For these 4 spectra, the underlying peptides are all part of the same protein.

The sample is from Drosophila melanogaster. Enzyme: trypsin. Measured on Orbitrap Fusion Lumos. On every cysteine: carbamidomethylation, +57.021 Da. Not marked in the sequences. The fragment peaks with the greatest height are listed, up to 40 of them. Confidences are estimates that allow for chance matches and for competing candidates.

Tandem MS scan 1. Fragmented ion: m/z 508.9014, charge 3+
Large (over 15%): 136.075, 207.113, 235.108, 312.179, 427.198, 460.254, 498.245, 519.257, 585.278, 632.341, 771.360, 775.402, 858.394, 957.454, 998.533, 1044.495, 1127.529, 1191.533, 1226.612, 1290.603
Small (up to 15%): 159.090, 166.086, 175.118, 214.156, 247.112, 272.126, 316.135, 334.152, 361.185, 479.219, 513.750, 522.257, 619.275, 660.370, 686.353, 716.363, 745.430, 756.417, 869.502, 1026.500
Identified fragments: 136.075 [imm. Y] | 159.090 [imm. W] | 175.118 [y1] | 207.113 [a2] | 235.108 [b2] | 247.112 [int VM(ox)] | 312.179 [y2] | 427.198 [y3] | 498.245 [y4] | 513.750 [y9-H2O++] | 585.278 [y5] | 771.360 [y6] | 858.394 [y7] | 957.454 [y8] | 1026.500 [y9-H2O] | 1044.495 [y9] | 1127.529 [y10-CH4SO] | 1191.533 [y10] | 1290.603 [y11]
Possible peptides:
- AYVM(ox)SVSWSADHR (99%)
Another precursor seems to contribute: QLDSIVGER (2+), giving 361.185 [y3] | 460.254 [y4] | 660.370 [y6] | 775.402 [y7]

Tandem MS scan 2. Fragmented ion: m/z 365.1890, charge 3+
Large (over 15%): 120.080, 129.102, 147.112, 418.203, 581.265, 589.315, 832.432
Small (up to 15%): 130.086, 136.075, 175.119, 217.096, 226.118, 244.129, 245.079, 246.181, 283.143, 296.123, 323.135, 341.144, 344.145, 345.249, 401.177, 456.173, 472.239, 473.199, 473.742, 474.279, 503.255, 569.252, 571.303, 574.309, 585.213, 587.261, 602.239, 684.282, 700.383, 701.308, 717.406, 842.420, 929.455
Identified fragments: 120.080 [imm. F] | 129.102 [y1-H2O] | 130.086 [y1-NH3] | 147.112 [y1] | 244.129 [int DK] | 246.181 [y2] | 344.145 [int DEV] | 345.249 [y3] | 472.239 [int KDEV] | 473.199 [int NDKD] | 473.742 [y8++] | 571.303 [y5-H2O] | 589.315 [y5] | 700.383 [y6-NH3] | 717.406 [y6] | 832.432 [y7] | 929.455 [y8-NH3]
Possible peptides:
- FNDKDEVVK (99%)

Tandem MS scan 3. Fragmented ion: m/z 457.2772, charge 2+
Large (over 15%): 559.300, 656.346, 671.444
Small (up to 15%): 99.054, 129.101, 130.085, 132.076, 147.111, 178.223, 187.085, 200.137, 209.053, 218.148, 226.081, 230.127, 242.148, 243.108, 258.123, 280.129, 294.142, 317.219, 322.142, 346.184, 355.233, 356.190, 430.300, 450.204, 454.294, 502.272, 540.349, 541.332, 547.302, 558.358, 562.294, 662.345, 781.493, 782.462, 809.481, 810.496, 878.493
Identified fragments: 129.101 [y1-H2O] | 130.085 [y1-NH3] | 147.111 [y1] | 200.137 [y2-H2O] | 218.148 [y2] | 226.081 [b2-NH3] | 243.108 [b2] | 317.219 [y3] | 355.233 [int LQL] | 356.190 [b3] | 430.300 [y4] | 541.332 [y5-NH3] | 558.358 [y5] | 671.444 [y6] | 782.462 [y7-NH3]
Possible peptides:
- NQLQLVAK (99%)

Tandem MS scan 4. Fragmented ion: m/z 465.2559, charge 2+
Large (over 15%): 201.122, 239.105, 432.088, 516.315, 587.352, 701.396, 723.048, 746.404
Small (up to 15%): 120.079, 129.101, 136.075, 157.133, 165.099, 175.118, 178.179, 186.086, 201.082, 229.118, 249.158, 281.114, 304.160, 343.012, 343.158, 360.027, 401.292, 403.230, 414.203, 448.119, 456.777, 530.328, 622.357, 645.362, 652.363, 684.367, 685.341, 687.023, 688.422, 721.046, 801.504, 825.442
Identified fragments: 175.118 [y1] | 186.086 [int NA] | 201.122 [a2] | 229.118 [b2] | 304.160 [y2] | 343.158 [b3] | 403.230 [y3] | 414.203 [b4] | 516.315 [y4] | 587.352 [y5] | 684.367 [y6-NH3] | 701.396 [y6]
Possible peptides:
- DLNALVER (99%)

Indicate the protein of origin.
Dihydrolipoamide acetyltransferase component of pyruvate dehydrogenase complex (Dbct, Q9VXY3).

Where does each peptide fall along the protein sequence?
NQLQLVAK (273-280), DLNALVER (355-362), FNDKDEVVK (414-422), AYVMSVSWSADHR (423-435).

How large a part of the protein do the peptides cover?
8% coverage, from 38 of 462 residues.